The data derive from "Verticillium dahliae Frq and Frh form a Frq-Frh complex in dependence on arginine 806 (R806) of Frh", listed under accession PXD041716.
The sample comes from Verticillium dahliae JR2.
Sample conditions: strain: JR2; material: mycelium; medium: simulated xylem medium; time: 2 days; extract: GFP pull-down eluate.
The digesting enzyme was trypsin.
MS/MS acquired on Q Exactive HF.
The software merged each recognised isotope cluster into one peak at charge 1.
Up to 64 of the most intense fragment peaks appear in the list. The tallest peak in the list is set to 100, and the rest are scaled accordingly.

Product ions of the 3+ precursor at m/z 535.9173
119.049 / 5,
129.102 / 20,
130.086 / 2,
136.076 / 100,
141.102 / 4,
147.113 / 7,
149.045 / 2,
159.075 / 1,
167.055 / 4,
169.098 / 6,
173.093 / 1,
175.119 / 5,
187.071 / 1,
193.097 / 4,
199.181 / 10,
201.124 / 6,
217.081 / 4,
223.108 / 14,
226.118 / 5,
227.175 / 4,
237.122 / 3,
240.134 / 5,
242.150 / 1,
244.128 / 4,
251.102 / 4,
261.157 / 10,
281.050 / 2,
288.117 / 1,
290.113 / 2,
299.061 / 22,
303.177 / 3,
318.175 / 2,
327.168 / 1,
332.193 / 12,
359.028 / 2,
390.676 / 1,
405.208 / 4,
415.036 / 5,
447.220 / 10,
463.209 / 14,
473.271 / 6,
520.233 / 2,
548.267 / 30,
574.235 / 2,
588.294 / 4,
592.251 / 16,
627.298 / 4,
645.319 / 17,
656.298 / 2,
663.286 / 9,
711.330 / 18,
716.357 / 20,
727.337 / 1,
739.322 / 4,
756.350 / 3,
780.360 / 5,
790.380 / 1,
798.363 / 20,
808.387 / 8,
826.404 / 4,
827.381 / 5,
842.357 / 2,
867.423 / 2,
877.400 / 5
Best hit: KTGSVDGYSYTDANK
Certainty: 99%
Error: -1.1 ppm; Matched intensity: 60%; Protein's organism: Verticillium dahliae; Stretches of unproven order: T2-V5
What each peak is: y1-18 = 129.102, y1-17 = 130.086, imm(Y) = 136.076, y1 = 147.113, int. TG = 159.075, int. DA = 187.071, int. TD = 217.081, int. YS-28 = 223.108, y2-17 = 244.128, int. YS = 251.102, y2 = 261.157, int. TDA = 288.117, y3 = 332.193, y7-18^2 = 390.676, y4 = 447.220, b5 = 473.271, y5 = 548.267, b6 = 588.294, b7 = 645.319, y6 = 711.330, y14^2 = 739.322, b8-18 = 790.380, y7 = 798.363, b8 = 808.387, b9-18 = 877.400